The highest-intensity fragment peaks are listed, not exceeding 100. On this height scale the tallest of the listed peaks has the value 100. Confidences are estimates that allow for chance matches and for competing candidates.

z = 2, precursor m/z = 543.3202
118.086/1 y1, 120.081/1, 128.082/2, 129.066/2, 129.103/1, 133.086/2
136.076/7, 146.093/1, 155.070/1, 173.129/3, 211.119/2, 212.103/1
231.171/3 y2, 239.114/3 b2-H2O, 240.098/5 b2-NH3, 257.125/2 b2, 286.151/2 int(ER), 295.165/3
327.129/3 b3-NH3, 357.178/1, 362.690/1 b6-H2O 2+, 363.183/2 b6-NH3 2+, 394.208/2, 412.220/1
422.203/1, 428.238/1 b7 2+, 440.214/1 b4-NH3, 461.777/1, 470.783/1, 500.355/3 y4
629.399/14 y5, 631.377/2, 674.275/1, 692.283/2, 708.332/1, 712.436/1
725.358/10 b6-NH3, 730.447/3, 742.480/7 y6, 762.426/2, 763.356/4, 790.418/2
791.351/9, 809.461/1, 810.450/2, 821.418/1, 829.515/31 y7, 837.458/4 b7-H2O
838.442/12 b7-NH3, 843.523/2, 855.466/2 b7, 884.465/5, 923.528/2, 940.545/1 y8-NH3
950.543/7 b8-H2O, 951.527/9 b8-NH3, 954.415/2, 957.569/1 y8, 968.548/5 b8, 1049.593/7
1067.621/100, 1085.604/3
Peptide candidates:
1. QQSIERLLV - 0.99
Modifications: none; Formula: C47H84N14O15; Intensity explained: 41%; Bonds covered: 7 of 8; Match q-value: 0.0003; Source protein: NHP2-like protein 1 (SNU13, P55769); Residues: 120-128; Order taken from the database: R6-L7

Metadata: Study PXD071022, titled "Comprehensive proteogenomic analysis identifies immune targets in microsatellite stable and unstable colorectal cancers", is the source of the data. Taxonomy: Homo sapiens. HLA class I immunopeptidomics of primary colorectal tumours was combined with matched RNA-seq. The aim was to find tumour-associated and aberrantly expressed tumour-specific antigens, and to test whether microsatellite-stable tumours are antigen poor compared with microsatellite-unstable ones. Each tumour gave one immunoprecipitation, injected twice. The sample: material: primary tumor tissue (colon); clinical group: colorectal adenocarcinoma; extract: HLA class I peptides (W6/32 immunoprecipitation). Measurement was carried out with no protease digestion. The data come from Orbitrap Ascend.